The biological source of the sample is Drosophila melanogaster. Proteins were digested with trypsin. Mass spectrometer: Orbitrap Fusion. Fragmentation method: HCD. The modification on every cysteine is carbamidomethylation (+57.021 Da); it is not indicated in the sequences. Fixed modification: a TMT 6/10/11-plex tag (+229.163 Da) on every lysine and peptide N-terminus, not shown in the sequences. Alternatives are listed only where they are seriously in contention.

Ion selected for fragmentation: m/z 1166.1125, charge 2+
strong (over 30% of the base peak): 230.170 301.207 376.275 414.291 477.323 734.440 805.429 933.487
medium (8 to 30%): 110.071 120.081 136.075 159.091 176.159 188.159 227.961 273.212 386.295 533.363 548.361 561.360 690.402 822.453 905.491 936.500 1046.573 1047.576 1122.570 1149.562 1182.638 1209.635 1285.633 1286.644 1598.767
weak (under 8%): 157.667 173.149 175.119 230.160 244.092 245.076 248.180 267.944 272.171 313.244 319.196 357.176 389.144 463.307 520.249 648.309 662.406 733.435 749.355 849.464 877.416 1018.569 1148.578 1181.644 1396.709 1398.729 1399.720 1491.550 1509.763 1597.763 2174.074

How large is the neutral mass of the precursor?
From (m/z − 1.00728) × 2 we get 2330.210 Da.

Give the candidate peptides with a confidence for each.
AIFEDQLYWSDWATK - 99%

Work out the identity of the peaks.
120.081  immonium F
136.075  immonium Y
159.091  immonium W
230.170  cleaved tag
244.092  internal-DQ
245.076  internal-ED
273.212  a(1)
301.207  b(1)
357.176  internal-DQL
376.275  y(1)
386.295  a(2)
389.144  internal-WSD
414.291  b(2)
477.323  y(2)
533.363  a(3)
548.361  y(3)
561.360  b(3)
662.406  a(4)
690.402  b(4)
734.440  y(4)
805.429  b(5)
849.464  y(5)
877.416  y(12)-NH3^2
905.491  a(6)
933.487  b(6)
936.500  y(6)
1018.569  a(7)
1046.573  b(7)
1047.576  b(7) 13C
1122.570  y(7)
1181.644  a(8)
1209.635  b(8)
1285.633  y(8)
1398.729  y(9)
1399.720  y(9) 13C
1509.763  y(10)-NH3
1597.763  b(11)
1598.767  b(11) 13C

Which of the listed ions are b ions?
b1, b2, b3, b4, b5, b6, b7, b8 and b11.

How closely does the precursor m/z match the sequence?
Theoretical m/z 1166.1067; mass error +5.0 ppm.